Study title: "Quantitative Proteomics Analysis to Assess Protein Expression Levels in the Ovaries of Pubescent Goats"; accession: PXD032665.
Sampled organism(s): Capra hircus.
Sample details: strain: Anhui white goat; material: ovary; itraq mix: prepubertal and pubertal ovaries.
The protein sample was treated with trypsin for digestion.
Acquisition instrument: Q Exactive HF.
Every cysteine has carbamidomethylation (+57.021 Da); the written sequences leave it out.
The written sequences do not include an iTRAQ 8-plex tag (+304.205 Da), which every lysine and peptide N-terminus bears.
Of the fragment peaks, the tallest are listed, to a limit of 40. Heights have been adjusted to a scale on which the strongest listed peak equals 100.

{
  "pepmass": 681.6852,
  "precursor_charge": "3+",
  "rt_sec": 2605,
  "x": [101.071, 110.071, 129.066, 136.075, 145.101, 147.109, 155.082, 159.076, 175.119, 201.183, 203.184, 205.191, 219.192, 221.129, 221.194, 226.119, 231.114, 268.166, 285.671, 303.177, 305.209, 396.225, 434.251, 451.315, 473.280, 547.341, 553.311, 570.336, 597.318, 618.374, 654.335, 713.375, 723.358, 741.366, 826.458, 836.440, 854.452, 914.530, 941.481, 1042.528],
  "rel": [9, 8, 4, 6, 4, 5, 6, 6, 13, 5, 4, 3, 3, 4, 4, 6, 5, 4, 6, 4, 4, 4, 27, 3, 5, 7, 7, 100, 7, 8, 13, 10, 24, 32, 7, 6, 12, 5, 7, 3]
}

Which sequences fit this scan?
EYGSIFTGAQDPGLQR
Match probability: 99%
Could also be: none

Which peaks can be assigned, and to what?
175.119 y1, 303.177 y2, 473.280 y4, 570.336 y5, 285.671 y5^2, 941.481 y9, 1042.528 y10, 434.251 b1, 597.318 b2, 654.335 b3, 741.366 b4, 854.452 b5, 553.311 y5-17, 723.358 b4-18, 836.440 b5-18, 713.375 a4, 826.458 a5, 129.066 internal GA, 155.082 internal PG, 159.076 internal TG, 268.166 internal PGL, 396.225 internal PGLQ, 101.071 Q immonium, 136.075 Y immonium

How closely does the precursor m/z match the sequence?
Error in ppm: -1.9 (calculated m/z 681.6865).